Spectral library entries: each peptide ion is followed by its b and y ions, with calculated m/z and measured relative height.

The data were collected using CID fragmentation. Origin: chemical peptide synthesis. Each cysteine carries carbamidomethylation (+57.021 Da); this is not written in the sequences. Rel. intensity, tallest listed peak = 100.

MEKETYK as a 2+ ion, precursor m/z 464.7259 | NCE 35
mz:147.113 | int:8.2 | assignment:y1
mz:261.090 | int:29.6 | assignment:b2
mz:310.141 | int:6.8 | assignment:b5 2+
mz:310.176 | int:6.8 | assignment:y2
mz:334.684 | int:9.5 | assignment:y5 2+
mz:389.185 | int:3.8 | assignment:b3
mz:391.673 | int:7.6 | assignment:b6 2+
mz:399.206 | int:8.6 | assignment:y6 2+
mz:411.224 | int:28.1 | assignment:y3
mz:518.228 | int:11.1 | assignment:b4
mz:540.266 | int:36.3 | assignment:y4
mz:619.276 | int:5.2 | assignment:b5
mz:668.361 | int:100.0 | assignment:y5
mz:782.339 | int:17.2 | assignment:b6
mz:797.404 | int:42.9 | assignment:y6

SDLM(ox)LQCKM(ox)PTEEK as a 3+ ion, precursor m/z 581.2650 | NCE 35
mz:203.066 | int:7.1 | assignment:b2
mz:203.103 | int:7.1 | assignment:y3 2+
mz:253.626 | int:0.3 | assignment:y4 2+
mz:276.155 | int:8.7 | assignment:y2
mz:302.153 | int:2.6 | assignment:y5 2+
mz:316.150 | int:5.7 | assignment:b3
mz:375.671 | int:0.2 | assignment:y6 2+
mz:405.198 | int:1.6 | assignment:y3
mz:439.718 | int:12.0 | assignment:y7 2+
mz:463.186 | int:11.1 | assignment:b4
mz:496.731 | int:3.6 | assignment:b8 2+
mz:506.246 | int:2.9 | assignment:y4
mz:519.733 | int:22.3 | assignment:y8 2+
mz:570.248 | int:14.4 | assignment:b9 2+
mz:603.298 | int:40.6 | assignment:y5
mz:640.305 | int:51.4 | assignment:y10 2+
mz:669.299 | int:2.0 | assignment:b11 2+
mz:704.328 | int:8.4 | assignment:b6
mz:713.822 | int:62.6 | assignment:y11 2+
mz:733.820 | int:8.9 | assignment:b12 2+
mz:750.334 | int:7.4 | assignment:y6
mz:770.364 | int:100.0 | assignment:y12 2+
mz:798.341 | int:4.6 | assignment:b13 2+
mz:827.878 | int:10.8 | assignment:y13 2+
mz:864.359 | int:3.9 | assignment:b7
mz:878.429 | int:0.4 | assignment:y7
mz:992.454 | int:6.6 | assignment:b8
mz:1038.459 | int:0.3 | assignment:y8
mz:1139.489 | int:1.5 | assignment:b9
mz:1236.542 | int:0.1 | assignment:b10

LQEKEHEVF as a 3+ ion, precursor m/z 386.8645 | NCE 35
mz:166.086 | int:33.0 | assignment:y1
mz:242.150 | int:15.0 | assignment:b2
mz:250.147 | int:0.3 | assignment:b4 2+
mz:265.155 | int:2.6 | assignment:y2
mz:266.132 | int:0.4 | assignment:y4 2+
mz:314.669 | int:0.8 | assignment:b5 2+
mz:330.653 | int:0.6 | assignment:y5 2+
mz:394.197 | int:0.8 | assignment:y3
mz:394.701 | int:0.8 | assignment:y6 2+
mz:447.719 | int:25.4 | assignment:b7 2+
mz:459.222 | int:26.2 | assignment:y7 2+
mz:497.254 | int:100.0 | assignment:b8 2+
mz:523.251 | int:27.3 | assignment:y8 2+
mz:531.256 | int:0.8 | assignment:y4
mz:628.330 | int:0.1 | assignment:b5
mz:660.299 | int:0.3 | assignment:y5
mz:765.389 | int:0.5 | assignment:b6
mz:788.394 | int:0.1 | assignment:y6
mz:894.432 | int:0.5 | assignment:b7

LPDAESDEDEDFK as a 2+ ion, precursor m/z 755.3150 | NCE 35
mz:211.144 | int:0.1 | assignment:b2
mz:294.181 | int:16.4 | assignment:y2
mz:326.171 | int:3.7 | assignment:b3
mz:397.208 | int:3.4 | assignment:b4
mz:409.208 | int:3.7 | assignment:y3
mz:449.177 | int:0.1 | assignment:y7 2+
mz:526.251 | int:8.3 | assignment:b5
mz:538.251 | int:9.6 | assignment:y4
mz:557.215 | int:0.4 | assignment:y9 2+
mz:592.733 | int:0.3 | assignment:y10 2+
mz:613.283 | int:1.7 | assignment:b6
mz:650.247 | int:0.3 | assignment:y11 2+
mz:653.278 | int:6.4 | assignment:y5
mz:698.773 | int:100.0 | assignment:y12 2+
mz:728.310 | int:5.9 | assignment:b7
mz:782.320 | int:10.3 | assignment:y6
mz:857.352 | int:2.4 | assignment:b8
mz:897.347 | int:11.4 | assignment:y7
mz:972.379 | int:10.9 | assignment:b9
mz:984.379 | int:41.7 | assignment:y8
mz:1101.422 | int:2.5 | assignment:b10
mz:1113.422 | int:17.5 | assignment:y9
mz:1184.459 | int:15.4 | assignment:y10
mz:1216.449 | int:30.0 | assignment:b11
mz:1299.486 | int:18.8 | assignment:y11
mz:1363.517 | int:2.1 | assignment:b12
mz:1396.539 | int:3.3 | assignment:y12

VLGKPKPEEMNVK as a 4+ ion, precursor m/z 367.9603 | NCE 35
mz:123.594 | int:0.1 | assignment:y2 2+
mz:147.113 | int:3.1 | assignment:y1
mz:180.616 | int:0.5 | assignment:y3 2+
mz:199.642 | int:1.2 | assignment:b4 2+
mz:208.479 | int:0.9 | assignment:b6 3+
mz:213.160 | int:6.7 | assignment:b2
mz:240.830 | int:0.3 | assignment:b7 3+
mz:246.136 | int:5.7 | assignment:y4 2+
mz:246.181 | int:5.7 | assignment:y2
mz:248.168 | int:0.3 | assignment:b5 2+
mz:270.181 | int:0.6 | assignment:b3
mz:283.845 | int:0.9 | assignment:b8 3+
mz:310.657 | int:1.2 | assignment:y5 2+
mz:312.216 | int:1.2 | assignment:b6 2+
mz:325.504 | int:1.6 | assignment:y8 3+
mz:326.859 | int:5.6 | assignment:b9 3+
mz:357.855 | int:3.4 | assignment:y9 3+
mz:360.224 | int:30.1 | assignment:y3
mz:370.539 | int:0.1 | assignment:b10 3+
mz:375.179 | int:0.5 | assignment:y6 2+
mz:398.276 | int:1.1 | assignment:b4
mz:400.553 | int:1.1 | assignment:y10 3+
mz:419.560 | int:55.5 | assignment:y11 3+
mz:423.705 | int:5.9 | assignment:y7 2+
mz:425.263 | int:1.0 | assignment:b8 2+
mz:441.576 | int:1.8 | assignment:b12 3+
mz:457.255 | int:100.0 | assignment:y12 3+
mz:487.752 | int:1.3 | assignment:y8 2+
mz:489.785 | int:8.4 | assignment:b9 2+
mz:491.265 | int:6.5 | assignment:y4
mz:495.329 | int:2.4 | assignment:b5
mz:536.279 | int:6.8 | assignment:y9 2+
mz:555.305 | int:3.7 | assignment:b10 2+
mz:600.326 | int:0.2 | assignment:y10 2+
mz:612.326 | int:4.6 | assignment:b11 2+
mz:620.307 | int:1.3 | assignment:y5
mz:623.424 | int:0.2 | assignment:b6
mz:628.837 | int:0.8 | assignment:y11 2+
mz:685.379 | int:0.1 | assignment:y12 2+
mz:749.350 | int:0.1 | assignment:y6
mz:846.403 | int:0.7 | assignment:y7

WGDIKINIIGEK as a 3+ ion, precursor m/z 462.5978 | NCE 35
mz:147.113 | int:2.9 | assignment:y1
mz:167.092 | int:0.1 | assignment:y3 2+
mz:223.634 | int:3.2 | assignment:y4 2+
mz:244.108 | int:3.0 | assignment:b2
mz:276.155 | int:0.6 | assignment:y2
mz:280.176 | int:1.2 | assignment:y5 2+
mz:333.177 | int:25.2 | assignment:y3
mz:337.198 | int:1.8 | assignment:y6 2+
mz:357.203 | int:1.0 | assignment:b6 2+
mz:359.135 | int:3.9 | assignment:b3
mz:393.740 | int:9.0 | assignment:y7 2+
mz:414.224 | int:0.6 | assignment:b7 2+
mz:446.261 | int:28.0 | assignment:y4
mz:472.219 | int:1.5 | assignment:b4
mz:514.329 | int:58.2 | assignment:y9 2+
mz:527.308 | int:1.1 | assignment:b9 2+
mz:559.345 | int:9.7 | assignment:y5
mz:571.843 | int:37.7 | assignment:y10 2+
mz:600.314 | int:100.0 | assignment:b5
mz:600.353 | int:100.0 | assignment:y11 2+
mz:620.340 | int:3.9 | assignment:b11 2+
mz:673.388 | int:10.8 | assignment:y6
mz:713.398 | int:0.3 | assignment:b6
mz:786.472 | int:8.6 | assignment:y7
mz:827.441 | int:0.7 | assignment:b7
mz:914.567 | int:0.6 | assignment:y8
mz:940.525 | int:0.9 | assignment:b8
mz:1027.651 | int:0.1 | assignment:y9
mz:1053.609 | int:0.5 | assignment:b9
mz:1110.631 | int:0.4 | assignment:b10

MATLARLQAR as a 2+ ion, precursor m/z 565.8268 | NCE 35
mz:175.119 | int:51.0 | assignment:y1
mz:203.085 | int:15.8 | assignment:b2
mz:246.156 | int:11.7 | assignment:y2
mz:304.133 | int:35.4 | assignment:b3
mz:322.204 | int:4.3 | assignment:y5 2+
mz:322.681 | int:4.3 | assignment:b6 2+
mz:374.215 | int:20.5 | assignment:y3
mz:379.223 | int:6.9 | assignment:b7 2+
mz:414.264 | int:21.3 | assignment:y7 2+
mz:417.217 | int:9.7 | assignment:b4
mz:443.252 | int:8.4 | assignment:b8 2+
mz:464.788 | int:29.1 | assignment:y8 2+
mz:487.299 | int:69.3 | assignment:y4
mz:488.254 | int:31.7 | assignment:b5
mz:500.307 | int:29.2 | assignment:y9 2+
mz:643.400 | int:8.5 | assignment:y5
mz:644.355 | int:29.2 | assignment:b6
mz:714.437 | int:10.0 | assignment:y6
mz:757.439 | int:24.9 | assignment:b7
mz:827.521 | int:10.7 | assignment:y7
mz:885.497 | int:32.4 | assignment:b8
mz:928.569 | int:35.0 | assignment:y8
mz:956.535 | int:100.0 | assignment:b9
mz:999.606 | int:0.4 | assignment:y9

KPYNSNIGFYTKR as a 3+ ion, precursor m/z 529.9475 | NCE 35
mz:152.111 | int:0.1 | assignment:y2 2+
mz:175.119 | int:2.3 | assignment:y1
mz:202.634 | int:1.1 | assignment:y3 2+
mz:226.155 | int:2.2 | assignment:b2
mz:252.134 | int:0.2 | assignment:b4 2+
mz:284.166 | int:5.9 | assignment:y4 2+
mz:295.650 | int:0.2 | assignment:b5 2+
mz:303.214 | int:2.1 | assignment:y2
mz:352.672 | int:1.7 | assignment:b6 2+
mz:357.700 | int:7.9 | assignment:y5 2+
mz:386.211 | int:19.5 | assignment:y6 2+
mz:389.218 | int:0.7 | assignment:b3
mz:404.262 | int:11.5 | assignment:y3
mz:409.214 | int:0.9 | assignment:b7 2+
mz:437.725 | int:1.5 | assignment:b8 2+
mz:442.753 | int:3.3 | assignment:y7 2+
mz:499.775 | int:0.9 | assignment:y8 2+
mz:503.261 | int:3.0 | assignment:b4
mz:511.259 | int:1.7 | assignment:b9 2+
mz:543.291 | int:1.9 | assignment:y9 2+
mz:567.325 | int:26.1 | assignment:y4
mz:590.293 | int:1.8 | assignment:b5
mz:600.312 | int:3.4 | assignment:y10 2+
mz:643.314 | int:0.4 | assignment:b11 2+
mz:681.844 | int:17.7 | assignment:y11 2+
mz:704.336 | int:18.7 | assignment:b6
mz:707.362 | int:0.9 | assignment:b12 2+
mz:714.393 | int:14.8 | assignment:y5
mz:730.370 | int:100.0 | assignment:y12 2+
mz:771.415 | int:33.7 | assignment:y6
mz:817.420 | int:5.9 | assignment:b7
mz:874.442 | int:6.8 | assignment:b8
mz:884.499 | int:1.9 | assignment:y7
mz:998.542 | int:0.5 | assignment:y8
mz:1021.510 | int:2.6 | assignment:b9
mz:1085.574 | int:0.4 | assignment:y9
mz:1184.573 | int:0.2 | assignment:b10
mz:1199.617 | int:0.6 | assignment:y10
mz:1285.621 | int:0.4 | assignment:b11
mz:1362.680 | int:0.1 | assignment:y11

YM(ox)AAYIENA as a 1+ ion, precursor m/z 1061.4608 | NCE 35
mz:311.106 | int:1.6 | assignment:b2
mz:333.140 | int:1.5 | assignment:y3
mz:382.143 | int:5.8 | assignment:b3
mz:446.225 | int:3.3 | assignment:y4
mz:453.180 | int:14.9 | assignment:b4
mz:609.288 | int:17.7 | assignment:y5
mz:616.244 | int:47.5 | assignment:b5
mz:680.325 | int:6.4 | assignment:y6
mz:729.328 | int:100.0 | assignment:b6
mz:751.362 | int:12.9 | assignment:y7
mz:858.370 | int:76.0 | assignment:b7
mz:898.398 | int:0.7 | assignment:y8
mz:972.413 | int:52.4 | assignment:b8

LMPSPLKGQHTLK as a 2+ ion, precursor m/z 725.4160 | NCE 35
mz:245.132 | int:1.8 | assignment:b2
mz:260.197 | int:1.2 | assignment:y2
mz:342.185 | int:0.2 | assignment:b3
mz:342.195 | int:0.2 | assignment:y6 2+
mz:361.245 | int:1.7 | assignment:y3
mz:384.228 | int:0.1 | assignment:b7 2+
mz:406.243 | int:0.8 | assignment:y7 2+
mz:429.217 | int:1.2 | assignment:b4
mz:462.785 | int:0.5 | assignment:y8 2+
mz:498.303 | int:2.5 | assignment:y4
mz:511.311 | int:15.2 | assignment:y9 2+
mz:526.269 | int:0.4 | assignment:b5
mz:545.297 | int:0.6 | assignment:b10 2+
mz:554.827 | int:3.0 | assignment:y10 2+
mz:595.821 | int:10.2 | assignment:b11 2+
mz:603.354 | int:100.0 | assignment:y11 2+
mz:626.362 | int:1.2 | assignment:y5
mz:639.353 | int:1.3 | assignment:b6
mz:652.363 | int:7.1 | assignment:b12 2+
mz:668.874 | int:9.7 | assignment:y12 2+
mz:683.383 | int:11.1 | assignment:y6
mz:767.448 | int:0.9 | assignment:b7
mz:811.478 | int:4.2 | assignment:y7
mz:824.470 | int:0.5 | assignment:b8
mz:924.562 | int:0.9 | assignment:y8
mz:952.528 | int:1.9 | assignment:b9
mz:1021.615 | int:13.1 | assignment:y9
mz:1089.587 | int:2.2 | assignment:b10
mz:1108.647 | int:2.8 | assignment:y10
mz:1190.635 | int:2.3 | assignment:b11
mz:1205.700 | int:16.1 | assignment:y11
mz:1303.719 | int:1.0 | assignment:b12
mz:1336.741 | int:0.1 | assignment:y12

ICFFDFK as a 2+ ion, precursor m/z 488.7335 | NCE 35
mz:147.113 | int:1.0 | assignment:y1
mz:274.122 | int:34.1 | assignment:b2
mz:294.181 | int:58.6 | assignment:y2
mz:352.176 | int:0.1 | assignment:y5 2+
mz:409.208 | int:2.8 | assignment:y3
mz:421.190 | int:6.1 | assignment:b3
mz:432.191 | int:4.3 | assignment:y6 2+
mz:556.277 | int:9.8 | assignment:y4
mz:568.259 | int:1.8 | assignment:b4
mz:683.286 | int:48.9 | assignment:b5
mz:703.345 | int:100.0 | assignment:y5
mz:830.354 | int:1.3 | assignment:b6
mz:863.376 | int:20.8 | assignment:y6